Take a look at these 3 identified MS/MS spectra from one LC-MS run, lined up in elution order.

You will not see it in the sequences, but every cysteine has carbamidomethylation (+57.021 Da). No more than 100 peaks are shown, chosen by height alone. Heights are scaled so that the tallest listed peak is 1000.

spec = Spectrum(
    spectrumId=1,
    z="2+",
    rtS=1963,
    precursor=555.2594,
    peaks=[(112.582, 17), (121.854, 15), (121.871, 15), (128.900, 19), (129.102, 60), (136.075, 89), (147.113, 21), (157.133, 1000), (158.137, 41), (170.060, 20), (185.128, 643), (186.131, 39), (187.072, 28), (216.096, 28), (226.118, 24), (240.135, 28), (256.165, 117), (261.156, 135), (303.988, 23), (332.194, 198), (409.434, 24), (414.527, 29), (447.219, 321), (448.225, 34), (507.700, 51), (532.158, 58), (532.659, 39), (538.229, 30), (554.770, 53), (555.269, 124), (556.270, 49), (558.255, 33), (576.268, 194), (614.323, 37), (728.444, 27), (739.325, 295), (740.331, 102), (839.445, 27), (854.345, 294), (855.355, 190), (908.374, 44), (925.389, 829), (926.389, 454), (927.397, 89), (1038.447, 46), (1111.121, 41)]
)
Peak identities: y1 = 147.113, y2 = 261.156, y3 = 332.194, y4 = 447.219, y5 = 576.268, y6 = 739.325, y7 = 854.345, y8 = 925.389, b2 = 185.128, b3 = 256.165, y1-H2O = 129.102, y5-H2O = 558.255, a2 = 157.133, internal-AD = 187.072, imm. Y = 136.075, a2 iso1 = 158.137, b2 iso1 = 186.131, y4 iso1 = 448.225, y6 iso1 = 740.331, y7 iso1 = 855.355, y8 iso1 = 926.389, y8 iso2 = 927.397
Candidate peptides: {"ALADYEN(deam)ANK": "confident"}
Modifications: deamidation on N7; Theoretical neutral mass: 1108.5037 Da; Error: +0.5 ppm; Measured neutral mass: 1108.504 Da

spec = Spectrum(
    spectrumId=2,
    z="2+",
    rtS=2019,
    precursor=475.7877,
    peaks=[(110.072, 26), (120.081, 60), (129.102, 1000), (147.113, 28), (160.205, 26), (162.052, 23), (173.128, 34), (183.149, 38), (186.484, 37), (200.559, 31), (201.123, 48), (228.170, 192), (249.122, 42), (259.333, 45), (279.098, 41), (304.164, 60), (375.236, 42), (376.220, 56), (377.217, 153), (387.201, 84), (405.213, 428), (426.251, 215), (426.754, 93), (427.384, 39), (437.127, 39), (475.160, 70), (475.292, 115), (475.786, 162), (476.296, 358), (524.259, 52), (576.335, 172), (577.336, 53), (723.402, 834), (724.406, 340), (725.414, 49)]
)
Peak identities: y1 = 147.113, y3 = 376.220, y5 = 576.335, y6 = 723.402, y7^2 = 426.251, b2 = 228.170, b3 = 375.236, y1-H2O = 129.102, parent^2 = 475.786, internal-TV-CO = 173.128, internal-TV = 201.123, internal-FT = 249.122, internal-KFT = 377.217, imm. F = 120.081, y7^2 iso1 = 426.754, y5 iso1 = 577.336, y6 iso1 = 724.406, y6 iso2 = 725.414
Candidate peptides: {"VKFTVQTK": "confident"}
Modifications: none; Theoretical neutral mass: 949.5597 Da; Error: +1.2 ppm; Measured neutral mass: 949.561 Da

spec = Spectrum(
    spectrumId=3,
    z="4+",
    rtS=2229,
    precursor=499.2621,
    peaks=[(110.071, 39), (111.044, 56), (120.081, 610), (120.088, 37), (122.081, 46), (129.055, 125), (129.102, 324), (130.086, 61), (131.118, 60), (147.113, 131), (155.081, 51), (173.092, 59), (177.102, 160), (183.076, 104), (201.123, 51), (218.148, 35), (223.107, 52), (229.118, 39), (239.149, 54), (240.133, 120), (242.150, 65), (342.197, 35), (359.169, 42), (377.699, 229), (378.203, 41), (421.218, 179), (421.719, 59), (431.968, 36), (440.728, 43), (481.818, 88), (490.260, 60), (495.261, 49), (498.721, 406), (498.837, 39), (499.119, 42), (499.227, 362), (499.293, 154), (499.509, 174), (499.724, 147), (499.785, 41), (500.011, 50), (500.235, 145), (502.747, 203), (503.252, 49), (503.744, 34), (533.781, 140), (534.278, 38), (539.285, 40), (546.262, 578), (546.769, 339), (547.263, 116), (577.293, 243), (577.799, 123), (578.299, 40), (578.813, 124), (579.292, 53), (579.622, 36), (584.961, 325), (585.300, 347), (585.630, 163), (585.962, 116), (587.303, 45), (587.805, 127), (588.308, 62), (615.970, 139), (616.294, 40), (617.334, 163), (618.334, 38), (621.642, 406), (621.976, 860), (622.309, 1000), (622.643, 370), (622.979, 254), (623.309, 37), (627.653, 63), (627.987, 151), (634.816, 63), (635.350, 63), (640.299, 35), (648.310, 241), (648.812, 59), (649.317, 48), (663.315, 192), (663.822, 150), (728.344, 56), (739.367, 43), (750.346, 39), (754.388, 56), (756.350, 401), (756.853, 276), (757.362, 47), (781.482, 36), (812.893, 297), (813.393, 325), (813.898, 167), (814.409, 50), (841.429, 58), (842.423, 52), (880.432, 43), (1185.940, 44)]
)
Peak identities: y1 = 147.113, y2 = 218.148, y7^2 = 440.728, y8^2 = 490.260, y9^2 = 533.781, y10^2 = 577.293, y11^2 = 634.816, y12^2 = 663.315, y14^2 = 756.350, y15^2 = 812.893, y16^3 = 584.961, y17^3 = 627.653, b2 = 242.150, b8 = 841.429, b8^2 = 421.218, y1-H2O = 129.102, y1-NH3 = 130.086, y2-NH3 = 201.123, b16-NH3^2 = 880.432, imm. F = 120.081, b8^2 iso1 = 421.719, y9^2 iso1 = 534.278, y10^2 iso1 = 577.799, y10^2 iso2 = 578.299, y16^3 iso1 = 585.300, y16^3 iso2 = 585.630, y16^3 iso3 = 585.962, y12^2 iso1 = 663.822, y14^2 iso1 = 756.853, y15^2 iso1 = 813.393, y15^2 iso2 = 813.898
Candidate peptides: {"LQKLGEGDSSVTREEFAK": "confident"}
Modifications: none; Theoretical neutral mass: 1993.0116 Da; Error: +3.8 ppm; Measured neutral mass: 1993.019 Da

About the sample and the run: Biological source: Homo sapiens. The digestion used trypsin. Acquired with HCD fragmentation.